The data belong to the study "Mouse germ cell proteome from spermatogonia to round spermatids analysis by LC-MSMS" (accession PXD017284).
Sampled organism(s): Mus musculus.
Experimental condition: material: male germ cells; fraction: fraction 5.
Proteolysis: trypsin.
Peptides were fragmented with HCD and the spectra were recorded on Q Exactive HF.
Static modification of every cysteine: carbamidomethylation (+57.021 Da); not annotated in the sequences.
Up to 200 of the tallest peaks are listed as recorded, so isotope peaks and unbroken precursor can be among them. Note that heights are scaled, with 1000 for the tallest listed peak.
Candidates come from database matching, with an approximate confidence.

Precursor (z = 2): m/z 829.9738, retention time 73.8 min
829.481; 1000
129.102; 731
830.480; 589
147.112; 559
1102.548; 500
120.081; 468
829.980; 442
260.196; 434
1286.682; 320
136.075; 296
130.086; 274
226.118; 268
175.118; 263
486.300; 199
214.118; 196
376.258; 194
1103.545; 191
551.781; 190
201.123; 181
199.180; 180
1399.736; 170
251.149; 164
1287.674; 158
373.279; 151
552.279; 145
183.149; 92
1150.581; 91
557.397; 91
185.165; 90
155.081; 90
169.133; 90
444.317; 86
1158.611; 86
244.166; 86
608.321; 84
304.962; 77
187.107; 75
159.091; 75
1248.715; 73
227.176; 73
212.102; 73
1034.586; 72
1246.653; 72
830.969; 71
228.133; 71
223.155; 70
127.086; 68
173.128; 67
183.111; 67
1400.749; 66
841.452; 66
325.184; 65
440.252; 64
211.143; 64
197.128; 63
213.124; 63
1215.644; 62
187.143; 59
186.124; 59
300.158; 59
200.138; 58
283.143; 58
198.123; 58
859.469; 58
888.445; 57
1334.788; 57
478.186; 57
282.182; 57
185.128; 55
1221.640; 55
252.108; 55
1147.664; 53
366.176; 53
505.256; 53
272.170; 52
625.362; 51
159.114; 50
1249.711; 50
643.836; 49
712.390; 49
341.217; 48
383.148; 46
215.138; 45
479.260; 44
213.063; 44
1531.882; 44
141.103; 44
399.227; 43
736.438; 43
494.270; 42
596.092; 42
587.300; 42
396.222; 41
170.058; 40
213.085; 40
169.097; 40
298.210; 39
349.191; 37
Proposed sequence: KGPQTLSFQDIALLK, very strong
Precursor mass error: -4.4 ppm
Share of listed intensity explained: 60%
Backbone bonds with an ion: 12 of 14
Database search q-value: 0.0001
Protein match: ATP-dependent RNA helicase DHX29 (Dhx29, Q6PGC1)
Location: 1199-1213
Residues whose order the peaks leave open: K1-G2, P3-Q4
Ion assignments:
Imm-F	120.081
int GP-CO	127.086
y1-H2O	129.102
y1-NH3	130.086
y1	147.112
int GP	155.081
b2-NH3	169.097
int LS-CO	173.128
int LS-H2O	183.111
int IA	185.128
b2	186.124
int TL-CO	187.143
int TL-H2O	197.128
int PQ-CO	198.123
int LL-CO	199.180
int LS	201.123
int TL	215.138
int PQ	226.118
int LL	227.176
y2	260.196
int IAL	298.210
y3	373.279
int PQTL	440.252
y4	444.317
b9^2	494.270
b10^2	551.781
b10^2+i	552.279
y5	557.397
b11^2	608.321
b6	625.362
b12^2	643.836
b7	712.390
p^2	829.980
p^2+i	830.480
b8-H2O	841.452
b8	859.469
y9	1034.586
b10	1102.548
b10+i	1103.545
y10	1147.664
b11	1215.644
y11	1248.715
y11+i	1249.711
b12	1286.682
b13	1399.736
b13+i	1400.749